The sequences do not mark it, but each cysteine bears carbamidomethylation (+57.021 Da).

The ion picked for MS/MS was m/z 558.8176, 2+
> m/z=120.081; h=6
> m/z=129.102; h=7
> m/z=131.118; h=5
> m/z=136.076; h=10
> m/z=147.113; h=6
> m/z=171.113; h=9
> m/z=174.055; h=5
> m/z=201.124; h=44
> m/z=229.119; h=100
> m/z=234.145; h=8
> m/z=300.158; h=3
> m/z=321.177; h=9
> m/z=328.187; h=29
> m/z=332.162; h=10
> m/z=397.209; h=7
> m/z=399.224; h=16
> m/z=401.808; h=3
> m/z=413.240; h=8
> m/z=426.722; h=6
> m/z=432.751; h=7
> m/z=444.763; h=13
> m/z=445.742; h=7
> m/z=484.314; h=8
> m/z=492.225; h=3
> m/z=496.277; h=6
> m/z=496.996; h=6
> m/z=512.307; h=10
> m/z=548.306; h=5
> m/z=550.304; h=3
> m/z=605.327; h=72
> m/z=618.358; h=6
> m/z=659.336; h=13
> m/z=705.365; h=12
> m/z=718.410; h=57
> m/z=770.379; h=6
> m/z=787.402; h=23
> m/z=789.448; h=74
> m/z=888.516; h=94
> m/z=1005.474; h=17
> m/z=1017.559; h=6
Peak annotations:
147.113 y1
234.145 y2
321.177 y3
548.306 y5
605.327 y6
718.410 y7
789.448 y8
888.516 y9
444.763 y9²⁺
1017.559 y10
229.119 b2
328.187 b3
399.224 b4
512.307 b5
129.102 y1-H2O
201.124 a2
484.314 a5
550.304 prec-NH3²⁺
171.113 VA internal
300.158 Q[Deamidated]VA internal
413.240 Q[Deamidated]VAL internal
Proposed sequence: VQ[Deamidated]VALGNISSK
Est. probability: 0.99
Other possibilities: -
Modified residues: deamidation on Q2
Formula: C48H85N13O17
Calculated monoisotopic mass: 1115.6186 Da
Protein: Dynactin subunit 3 (DCTN3, O75935)
Location: 40-50
Measured neutral mass: 1115.621 Da
Order not shown by the fragments: N7-I8

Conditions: Organism(s): Homo sapiens. Enzyme used for proteolysis: trypsin. Frag. method: HCD.